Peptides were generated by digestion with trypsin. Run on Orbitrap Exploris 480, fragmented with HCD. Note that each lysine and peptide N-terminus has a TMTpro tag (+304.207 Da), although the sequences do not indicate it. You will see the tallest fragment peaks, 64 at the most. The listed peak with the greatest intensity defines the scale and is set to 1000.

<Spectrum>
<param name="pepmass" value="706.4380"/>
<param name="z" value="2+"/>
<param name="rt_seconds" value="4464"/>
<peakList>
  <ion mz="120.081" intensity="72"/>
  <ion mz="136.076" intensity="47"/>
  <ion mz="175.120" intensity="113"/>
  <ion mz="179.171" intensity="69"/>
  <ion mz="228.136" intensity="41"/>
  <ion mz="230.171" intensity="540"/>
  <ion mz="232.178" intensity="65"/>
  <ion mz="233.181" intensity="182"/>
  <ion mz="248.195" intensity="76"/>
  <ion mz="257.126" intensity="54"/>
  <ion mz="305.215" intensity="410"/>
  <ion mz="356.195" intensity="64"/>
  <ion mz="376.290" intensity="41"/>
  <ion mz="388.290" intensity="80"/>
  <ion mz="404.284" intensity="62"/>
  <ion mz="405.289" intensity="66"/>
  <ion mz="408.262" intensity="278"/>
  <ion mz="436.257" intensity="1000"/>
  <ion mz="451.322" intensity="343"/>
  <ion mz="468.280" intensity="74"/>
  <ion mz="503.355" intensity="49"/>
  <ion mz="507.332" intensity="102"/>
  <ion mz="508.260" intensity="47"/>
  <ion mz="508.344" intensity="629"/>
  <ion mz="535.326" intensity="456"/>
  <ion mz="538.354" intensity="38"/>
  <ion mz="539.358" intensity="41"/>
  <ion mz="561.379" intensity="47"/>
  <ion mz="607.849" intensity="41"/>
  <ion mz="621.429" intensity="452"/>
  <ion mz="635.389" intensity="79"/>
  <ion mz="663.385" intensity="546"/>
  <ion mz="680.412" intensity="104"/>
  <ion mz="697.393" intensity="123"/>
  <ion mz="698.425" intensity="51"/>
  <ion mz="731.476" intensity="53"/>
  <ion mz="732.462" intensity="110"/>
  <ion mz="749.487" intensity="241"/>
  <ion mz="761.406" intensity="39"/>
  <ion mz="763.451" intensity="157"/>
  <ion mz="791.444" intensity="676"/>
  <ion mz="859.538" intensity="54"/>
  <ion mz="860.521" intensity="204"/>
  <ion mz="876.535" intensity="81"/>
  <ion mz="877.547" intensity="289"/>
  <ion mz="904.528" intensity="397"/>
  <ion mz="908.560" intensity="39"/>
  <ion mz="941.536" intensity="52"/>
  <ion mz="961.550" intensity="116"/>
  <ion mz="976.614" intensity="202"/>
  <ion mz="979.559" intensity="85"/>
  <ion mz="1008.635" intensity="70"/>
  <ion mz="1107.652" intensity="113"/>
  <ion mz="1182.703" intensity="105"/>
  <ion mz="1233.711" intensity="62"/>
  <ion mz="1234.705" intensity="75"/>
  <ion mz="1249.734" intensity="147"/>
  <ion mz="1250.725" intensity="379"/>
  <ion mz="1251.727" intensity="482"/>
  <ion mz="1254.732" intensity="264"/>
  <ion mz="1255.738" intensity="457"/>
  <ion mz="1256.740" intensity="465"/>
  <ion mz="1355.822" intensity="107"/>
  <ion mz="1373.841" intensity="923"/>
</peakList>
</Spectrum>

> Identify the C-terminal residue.
Lysine, i.e. K.

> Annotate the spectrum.
internal VQ at 228.136 | internal QQ at 257.126 | intact tag at 305.215 | internal VQQ at 356.195 | a1 at 408.262 | b1 at 436.257 | y1 at 451.322 | a2 at 507.332 | y2 at 508.344 | b2 at 535.326 | y3 at 621.429 | a3 at 635.389 | b3 at 663.385 | y4-H2O at 731.476 | y4-NH3 at 732.462 | y4 at 749.487 | a4 at 763.451 | b4 at 791.444 | y5-NH3 at 860.521 | a5 at 876.535 | y5 at 877.547 | b5 at 904.528 | b6 at 961.550 | y6 at 976.614

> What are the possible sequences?
1) MVQQLGK [99%]